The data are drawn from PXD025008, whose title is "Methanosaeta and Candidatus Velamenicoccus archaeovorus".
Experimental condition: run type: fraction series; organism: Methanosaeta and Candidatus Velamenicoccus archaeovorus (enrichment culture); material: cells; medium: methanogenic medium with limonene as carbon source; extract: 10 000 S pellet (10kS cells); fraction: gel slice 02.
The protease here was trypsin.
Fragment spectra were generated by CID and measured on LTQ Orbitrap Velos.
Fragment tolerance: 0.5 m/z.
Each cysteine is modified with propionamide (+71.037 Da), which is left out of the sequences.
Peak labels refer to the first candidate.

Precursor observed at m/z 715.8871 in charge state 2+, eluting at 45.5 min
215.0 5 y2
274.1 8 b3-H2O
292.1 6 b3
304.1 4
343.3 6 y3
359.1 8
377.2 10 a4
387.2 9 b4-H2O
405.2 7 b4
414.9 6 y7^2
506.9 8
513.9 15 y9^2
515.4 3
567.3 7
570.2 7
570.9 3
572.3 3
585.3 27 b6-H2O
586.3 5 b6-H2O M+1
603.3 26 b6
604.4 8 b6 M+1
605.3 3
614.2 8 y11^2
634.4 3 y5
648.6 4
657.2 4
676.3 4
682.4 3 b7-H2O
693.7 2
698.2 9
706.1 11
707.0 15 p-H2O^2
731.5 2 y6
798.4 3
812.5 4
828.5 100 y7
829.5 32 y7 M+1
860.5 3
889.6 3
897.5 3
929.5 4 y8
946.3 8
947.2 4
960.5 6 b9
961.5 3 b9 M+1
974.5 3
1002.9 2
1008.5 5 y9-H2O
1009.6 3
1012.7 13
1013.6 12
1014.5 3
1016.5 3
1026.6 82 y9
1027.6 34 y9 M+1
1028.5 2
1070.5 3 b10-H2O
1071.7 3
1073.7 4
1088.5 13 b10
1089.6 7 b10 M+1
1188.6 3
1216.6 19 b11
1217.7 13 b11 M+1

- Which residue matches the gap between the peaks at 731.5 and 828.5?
  Observed difference: 97.0. Matching residue: proline (P). Residue mass: 97.1.

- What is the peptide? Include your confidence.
  FGSLPTPPYQKPV (0.99)